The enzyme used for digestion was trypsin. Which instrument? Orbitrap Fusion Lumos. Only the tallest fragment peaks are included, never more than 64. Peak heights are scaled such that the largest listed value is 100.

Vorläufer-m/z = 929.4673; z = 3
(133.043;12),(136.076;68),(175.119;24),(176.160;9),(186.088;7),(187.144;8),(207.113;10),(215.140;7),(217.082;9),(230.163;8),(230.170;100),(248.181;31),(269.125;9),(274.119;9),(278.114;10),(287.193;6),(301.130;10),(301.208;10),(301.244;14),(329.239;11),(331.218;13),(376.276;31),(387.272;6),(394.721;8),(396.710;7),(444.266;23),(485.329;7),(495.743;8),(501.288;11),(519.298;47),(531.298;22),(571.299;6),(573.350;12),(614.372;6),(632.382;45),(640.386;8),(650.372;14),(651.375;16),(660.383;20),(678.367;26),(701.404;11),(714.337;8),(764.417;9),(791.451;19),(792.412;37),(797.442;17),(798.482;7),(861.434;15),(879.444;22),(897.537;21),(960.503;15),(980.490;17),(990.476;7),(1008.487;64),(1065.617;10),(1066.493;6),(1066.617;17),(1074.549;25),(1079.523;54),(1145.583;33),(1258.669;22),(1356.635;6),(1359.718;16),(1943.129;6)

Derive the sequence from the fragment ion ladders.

A neutral mass of 2785.380 Da follows from the precursor at m/z 929.4673 with charge 3+.

y ladder, starting at 19.018 for water plus a proton, read from the C-terminus:
y1 175.119: +156.101 = R
y3 387.272: +212.153 = a gap consistent with L/I + V
y4 573.350: +186.078 = W
y5 660.383: +87.033 = S
y6 797.442: +137.059 = H
y7 960.503: +163.061 = Y
y8 1074.549: +114.046 = N
y9 1145.583: +71.034 = A
y10 1258.669: +113.086 = L/I
y11 1359.718: +101.049 = T
Mass difference, last y ion to MH+: 1426.67 = an open gap

Start at 1.007 (a proton) and follow the b series from the N-terminus:
b1 331.218: +330.211 = T with the terminal +229.16
b3 519.298: +188.080 = a gap consistent with G + M, or S + T
b4 632.382: +113.084 = L/I
b5 792.412: +160.030 = C(+57.02)
b6 879.444: +87.032 = S
b7 1008.487: +129.043 = E
b8 1079.523: +71.036 = A
b10 1356.635: +277.112 = a gap consistent with N + Y

Between the cleavages of b 1356.635 and y 1359.718, by the precursor mass: 71.04 = A

The steps fix (tmt)-T[188.080 Da]LC(cam)SEA[277.112 Da]ATLANYHSW[212.153 Da]R, where a mass stands for residues that they leave open. L = Leu or Ile.

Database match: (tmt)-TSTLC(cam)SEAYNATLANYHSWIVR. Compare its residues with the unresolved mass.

ST weighs 188.080, for the gap of 188.080.
YN weighs 277.106, for the gap of 277.112.
IV weighs 212.152, for the gap of 212.153.
Peptide mass: 2785.370 Da (calculated).

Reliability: near certain, 99%
Peak annotations: Imm-C(cam) = 133.043 | Imm-Y = 136.076 | y1 = 175.119 | int. NA = 186.088 | int. TL-CO = 187.144 | int. TL = 215.140 | int. SE = 217.082 | whole tag = 230.170 | int. LC(cam) = 274.119 | int. YN = 278.114 | int. YH = 301.130 | b1 = 331.218 | y3 = 387.272 | b3-H2O = 501.288 | b3 = 519.298 | y4 = 573.350 | b4-H2O = 614.372 | b4 = 632.382 | y5 = 660.383 | a5 = 764.417 | b5 = 792.412 | y6 = 797.442 | b6-H2O = 861.434 | b6 = 879.444 | y7 = 960.503 | a7 = 980.490 | b7-H2O = 990.476 | b7 = 1008.487 | y8 = 1074.549 | b8 = 1079.523 | y9 = 1145.583 | y10 = 1258.669 | b10 = 1356.635 | y11 = 1359.718
Probable co-eluting peptide: (tmt)-VDSFLPATGVTYK(tmt)/2 at m/z 928.54, with y1 = 376.276 | b2 = 444.266 | b3 = 531.298 | y3 = 640.386 | b4 = 678.367 | b5 = 791.451 | y8 = 1065.617